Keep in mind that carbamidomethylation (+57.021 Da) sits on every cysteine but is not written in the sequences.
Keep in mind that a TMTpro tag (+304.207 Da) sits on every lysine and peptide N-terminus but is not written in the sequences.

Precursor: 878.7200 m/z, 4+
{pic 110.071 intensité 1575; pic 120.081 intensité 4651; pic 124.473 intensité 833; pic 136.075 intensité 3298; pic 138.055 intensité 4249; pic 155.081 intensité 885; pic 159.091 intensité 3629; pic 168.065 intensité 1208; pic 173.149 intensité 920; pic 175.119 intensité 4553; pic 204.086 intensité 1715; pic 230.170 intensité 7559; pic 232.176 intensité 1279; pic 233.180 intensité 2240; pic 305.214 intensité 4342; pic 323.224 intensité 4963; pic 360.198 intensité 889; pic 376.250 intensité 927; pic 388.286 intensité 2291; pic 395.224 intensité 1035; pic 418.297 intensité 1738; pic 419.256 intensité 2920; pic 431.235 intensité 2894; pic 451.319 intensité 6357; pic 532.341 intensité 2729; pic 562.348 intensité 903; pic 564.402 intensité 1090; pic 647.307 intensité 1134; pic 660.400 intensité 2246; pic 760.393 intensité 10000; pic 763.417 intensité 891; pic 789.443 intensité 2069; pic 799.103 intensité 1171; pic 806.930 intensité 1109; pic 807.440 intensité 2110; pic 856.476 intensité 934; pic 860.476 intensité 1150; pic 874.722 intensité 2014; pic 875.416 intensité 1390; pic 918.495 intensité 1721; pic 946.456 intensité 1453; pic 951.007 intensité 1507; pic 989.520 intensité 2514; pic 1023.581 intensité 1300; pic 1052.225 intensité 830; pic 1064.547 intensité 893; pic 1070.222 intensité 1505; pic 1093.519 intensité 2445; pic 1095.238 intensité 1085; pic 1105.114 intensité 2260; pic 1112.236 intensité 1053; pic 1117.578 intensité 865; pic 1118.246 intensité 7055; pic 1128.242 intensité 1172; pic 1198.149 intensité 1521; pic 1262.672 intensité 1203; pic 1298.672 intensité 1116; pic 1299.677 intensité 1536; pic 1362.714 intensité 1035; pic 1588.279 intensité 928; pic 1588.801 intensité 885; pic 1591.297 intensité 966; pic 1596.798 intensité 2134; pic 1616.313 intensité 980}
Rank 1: NLQEAEEWYKSKFADLSEAANR
ID confidence: firm, 99%
Modified residues: only the fixed ones; Molecular formula: C138[13C]21H246N34[15N]6O48; Precursor error: -1.6 ppm; Share of listed intensity explained: 41%; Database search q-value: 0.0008; Neutral mass: 3510.851 Da; Residues the ladder does not order: E7-K10, S17-E18, A20-N21
What each peak is:
- 120.081: imm(F)
- 136.075: imm(Y)
- 159.091: imm(W)
- 175.119: y1
- 305.214: tag ion
- 360.198: y3
- 419.256: b1
- 431.235: y4
- 532.341: b2
- 647.307: y6
- 660.400: b3
- 760.393: y7
- 763.417: y11++
- 789.443: b4
- 806.930: y12++
- 860.476: b5
- 875.416: y8
- 946.456: y9
- 989.520: b6
- 1093.519: y10

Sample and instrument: Species sampled: Homo sapiens. Digested with trypsin. Mass spectrometer: Orbitrap Exploris 480. Fragmentation method: HCD.